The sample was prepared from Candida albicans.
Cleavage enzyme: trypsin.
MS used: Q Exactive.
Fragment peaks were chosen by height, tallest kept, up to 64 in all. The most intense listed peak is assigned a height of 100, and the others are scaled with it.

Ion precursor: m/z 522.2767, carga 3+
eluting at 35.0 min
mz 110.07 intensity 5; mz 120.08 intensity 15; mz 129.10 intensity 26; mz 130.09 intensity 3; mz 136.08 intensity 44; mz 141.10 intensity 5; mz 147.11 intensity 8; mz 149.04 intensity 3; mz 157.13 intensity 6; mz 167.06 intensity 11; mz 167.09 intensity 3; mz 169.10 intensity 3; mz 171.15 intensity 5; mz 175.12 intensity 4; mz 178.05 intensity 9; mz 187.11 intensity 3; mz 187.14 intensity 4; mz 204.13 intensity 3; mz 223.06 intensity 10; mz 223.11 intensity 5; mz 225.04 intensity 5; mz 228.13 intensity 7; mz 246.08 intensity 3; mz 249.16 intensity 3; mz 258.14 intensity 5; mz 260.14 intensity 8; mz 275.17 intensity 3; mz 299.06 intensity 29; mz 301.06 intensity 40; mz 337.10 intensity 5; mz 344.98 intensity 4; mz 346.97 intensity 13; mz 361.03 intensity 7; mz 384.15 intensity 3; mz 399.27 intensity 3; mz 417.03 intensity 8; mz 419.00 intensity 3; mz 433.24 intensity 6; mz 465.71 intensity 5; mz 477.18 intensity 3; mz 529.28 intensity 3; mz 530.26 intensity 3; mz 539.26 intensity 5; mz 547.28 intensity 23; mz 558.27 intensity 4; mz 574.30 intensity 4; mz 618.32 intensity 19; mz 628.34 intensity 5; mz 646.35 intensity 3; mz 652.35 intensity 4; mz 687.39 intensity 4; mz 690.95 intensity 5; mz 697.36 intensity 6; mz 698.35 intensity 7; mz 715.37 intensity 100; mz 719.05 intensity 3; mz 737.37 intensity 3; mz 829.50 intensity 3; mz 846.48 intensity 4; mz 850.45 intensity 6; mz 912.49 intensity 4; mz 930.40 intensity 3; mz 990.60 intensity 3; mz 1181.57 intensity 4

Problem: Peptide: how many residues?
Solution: Residues: 14.

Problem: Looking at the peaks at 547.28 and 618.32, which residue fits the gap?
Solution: The gap amounts to 71.04; the matching residue is alanine (A) at residue mass 71.04.

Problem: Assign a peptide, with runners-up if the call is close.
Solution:
#1 MKLNISYPANGTQK 0.98

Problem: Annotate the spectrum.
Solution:
- 129.10: y1-H2O
- 130.09: y1-NH3
- 136.08: Y immonium
- 141.10: int. PA-CO
- 147.11: y1
- 169.10: int. PA
- 228.13: int. LN
- 258.14: y2-NH3
- 260.14: b2
- 275.17: y2
- 433.24: y4
- 529.28: y5-H2O
- 530.26: y5-NH3
- 547.28: y5
- 558.27: b10-NH3++
- 618.32: y6
- 687.39: b6
- 697.36: y7-H2O
- 698.35: y7-NH3
- 715.37: y7
- 850.45: b7

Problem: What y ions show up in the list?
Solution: y1, y2, y4, y5, y6 and y7.

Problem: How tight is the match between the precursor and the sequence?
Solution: From the calculated m/z, 522.2766, an error of +0.2 ppm follows.

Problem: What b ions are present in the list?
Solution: b2, b6 and b7.

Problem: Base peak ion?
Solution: m/z 715.37 is y7: the last 7 residues (PANGTQK), charge 1+.